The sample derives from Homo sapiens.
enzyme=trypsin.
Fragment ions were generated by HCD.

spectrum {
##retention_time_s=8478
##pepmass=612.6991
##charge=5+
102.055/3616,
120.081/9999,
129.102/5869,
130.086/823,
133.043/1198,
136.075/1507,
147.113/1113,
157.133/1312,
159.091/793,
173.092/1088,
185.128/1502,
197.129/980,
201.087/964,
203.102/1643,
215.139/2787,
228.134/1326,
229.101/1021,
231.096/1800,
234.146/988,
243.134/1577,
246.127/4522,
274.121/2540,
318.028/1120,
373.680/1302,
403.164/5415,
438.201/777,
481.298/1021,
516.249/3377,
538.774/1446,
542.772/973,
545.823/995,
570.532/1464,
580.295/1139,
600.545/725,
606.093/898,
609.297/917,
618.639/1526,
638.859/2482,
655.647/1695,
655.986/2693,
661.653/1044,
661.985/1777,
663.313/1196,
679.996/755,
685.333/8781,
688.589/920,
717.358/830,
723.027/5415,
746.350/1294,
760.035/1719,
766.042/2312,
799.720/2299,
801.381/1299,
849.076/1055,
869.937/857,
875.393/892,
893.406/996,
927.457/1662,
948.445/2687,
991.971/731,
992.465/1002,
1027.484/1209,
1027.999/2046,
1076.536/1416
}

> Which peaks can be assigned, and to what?
y1+ = 147.113 | y2+ = 234.146 | y6+ = 801.381 | y7+ = 948.445 | y8+ = 1076.536 | y8++ = 538.774 | y13++ = 869.937 | y13+++ = 580.295 | y14++ = 927.457 | y14+++ = 618.639 | y15++ = 991.971 | y15+++ = 661.653 | y16++ = 1027.484 | y16+++ = 685.333 | y17+++ = 723.027 | y18+++ = 766.042 | y19+++ = 799.720 | b2+ = 274.121 | b3+ = 403.164 | b4+ = 516.249 | b5+ = 663.313 | b7+ = 893.406 | b16++ = 992.465 | b16+++ = 661.985 | y1-H2O+ = 129.102 | y1-NH3+ = 130.086 | b6-H2O+ = 746.350 | b7-H2O+ = 875.393 | a1+ = 133.043 | a2+ = 246.127 | parent-NH3^5 = 609.297 | int LA-CO = 157.133 | int AE-CO = 173.092 | int LA = 185.128 | int AE = 201.087 | int TE-CO = 203.102 | int LE-CO = 215.139 | int TE = 231.096 | int LE = 243.134 | Imm-E = 102.055 | Imm-F = 120.081 | Imm-Y = 136.075

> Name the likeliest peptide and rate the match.
C(+57.02)LELFTELAEDKENYKKFYEQFSK (99%)